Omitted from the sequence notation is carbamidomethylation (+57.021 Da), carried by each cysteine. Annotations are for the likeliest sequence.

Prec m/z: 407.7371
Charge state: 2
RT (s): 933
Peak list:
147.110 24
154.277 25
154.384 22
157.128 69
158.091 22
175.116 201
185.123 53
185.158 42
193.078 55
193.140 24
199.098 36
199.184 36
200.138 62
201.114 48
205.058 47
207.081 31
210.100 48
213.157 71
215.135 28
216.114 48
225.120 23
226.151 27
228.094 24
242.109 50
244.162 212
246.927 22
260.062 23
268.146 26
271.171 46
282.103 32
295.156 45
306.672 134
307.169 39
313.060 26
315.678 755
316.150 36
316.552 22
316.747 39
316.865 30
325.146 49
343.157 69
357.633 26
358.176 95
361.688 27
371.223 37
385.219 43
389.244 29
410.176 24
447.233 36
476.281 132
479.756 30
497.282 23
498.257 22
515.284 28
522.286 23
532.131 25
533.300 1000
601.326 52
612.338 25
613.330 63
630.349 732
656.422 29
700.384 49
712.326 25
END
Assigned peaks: y5 533.300; y6^2 315.678; y6 630.349; y1 175.116; y6-H2O^2 306.672; y4 476.281; a2 157.128; int(PGST) 343.157; y6-NH3 613.330; b2 185.123; int(PGS) 242.109; y2-NH3 271.171; y6-NH3^2 307.169; y3 389.244; int(TL) 215.135; y5-H2O 515.284; y6-H2O 612.338; y1-NH3 158.091
Call: ALPGSTLR 0.85
Modifications: none | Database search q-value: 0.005 | Taxon: Gallus gallus | Stretches of unproven order: A1-L2, T6-L7

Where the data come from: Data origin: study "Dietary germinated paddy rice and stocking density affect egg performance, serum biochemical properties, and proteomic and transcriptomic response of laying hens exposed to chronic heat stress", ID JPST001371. Organism of origin: Gallus gallus. Experimental condition: strain: Hy-line Brown; material: serum; heat stress: chronic cyclic 27-35 °C; method: nanoLC-MS/MS Q-TOF positive mode. Proteolysis was carried out with trypsin.